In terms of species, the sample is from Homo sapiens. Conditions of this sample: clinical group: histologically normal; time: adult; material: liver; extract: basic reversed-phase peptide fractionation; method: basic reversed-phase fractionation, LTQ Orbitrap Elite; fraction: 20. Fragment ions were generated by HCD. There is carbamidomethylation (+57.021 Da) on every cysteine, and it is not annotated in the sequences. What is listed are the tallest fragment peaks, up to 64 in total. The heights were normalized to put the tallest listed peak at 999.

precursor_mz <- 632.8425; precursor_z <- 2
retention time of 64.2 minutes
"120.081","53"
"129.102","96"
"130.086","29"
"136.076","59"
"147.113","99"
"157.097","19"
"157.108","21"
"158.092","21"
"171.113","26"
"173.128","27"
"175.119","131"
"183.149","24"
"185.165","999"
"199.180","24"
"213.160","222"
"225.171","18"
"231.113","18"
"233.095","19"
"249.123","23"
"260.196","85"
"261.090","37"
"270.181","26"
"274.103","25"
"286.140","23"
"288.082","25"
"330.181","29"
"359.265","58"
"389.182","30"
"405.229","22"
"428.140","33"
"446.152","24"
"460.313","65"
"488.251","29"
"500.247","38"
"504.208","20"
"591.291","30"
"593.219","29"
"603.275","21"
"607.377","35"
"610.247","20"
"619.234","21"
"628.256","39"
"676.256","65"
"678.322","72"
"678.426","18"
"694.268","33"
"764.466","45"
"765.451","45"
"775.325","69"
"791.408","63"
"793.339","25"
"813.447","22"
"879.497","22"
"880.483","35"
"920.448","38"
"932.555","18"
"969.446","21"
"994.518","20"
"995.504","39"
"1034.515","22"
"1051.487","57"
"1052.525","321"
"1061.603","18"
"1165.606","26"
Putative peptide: VIGDDSAFTVLK (confidence 99%)
Modifications: none
Formula: C57H93N13O19
Calculated monoisotopic mass: 1263.6711 Da
Share of listed intensity explained: 63%
Bond coverage: 10 of 11
Protein's organism: Homo sapiens
Measured neutral mass: 1263.670 Da
Interpreted peaks:
"120.081","53" immonium F
"129.102","96" y1-H2O
"130.086","29" y1-NH3
"136.076","59" unassigned
"147.113","99" y1
"157.097","19" unassigned
"157.108","21" unassigned
"158.092","21" unassigned
"171.113","26" int IG
"173.128","27" unassigned
"175.119","131" unassigned
"183.149","24" unassigned
"185.165","999" a2
"199.180","24" unassigned
"213.160","222" b2
"225.171","18" unassigned
"231.113","18" int FT-H2O
"233.095","19" unassigned
"249.123","23" int FT
"260.196","85" y2
"261.090","37" unassigned
"270.181","26" b3
"274.103","25" int DSA
"286.140","23" int IGD
"288.082","25" int GDD
"330.181","29" unassigned
"359.265","58" y3
"389.182","30" unassigned
"405.229","22" unassigned
"428.140","33" unassigned
"446.152","24" unassigned
"460.313","65" y4
"488.251","29" unassigned
"500.247","38" unassigned
"504.208","20" unassigned
"591.291","30" unassigned
"593.219","29" unassigned
"603.275","21" unassigned
"607.377","35" y5
"610.247","20" unassigned
"619.234","21" unassigned
"628.256","39" unassigned
"676.256","65" unassigned
"678.322","72" unassigned
"678.426","18" unassigned
"694.268","33" unassigned
"764.466","45" unassigned
"765.451","45" y7
"775.325","69" unassigned
"791.408","63" unassigned
"793.339","25" unassigned
"813.447","22" unassigned
"879.497","22" unassigned
"880.483","35" y8
"920.448","38" unassigned
"932.555","18" unassigned
"969.446","21" unassigned
"994.518","20" unassigned
"995.504","39" y9
"1034.515","22" y10-H2O
"1051.487","57" unassigned
"1052.525","321" y10
"1061.603","18" unassigned
"1165.606","26" y11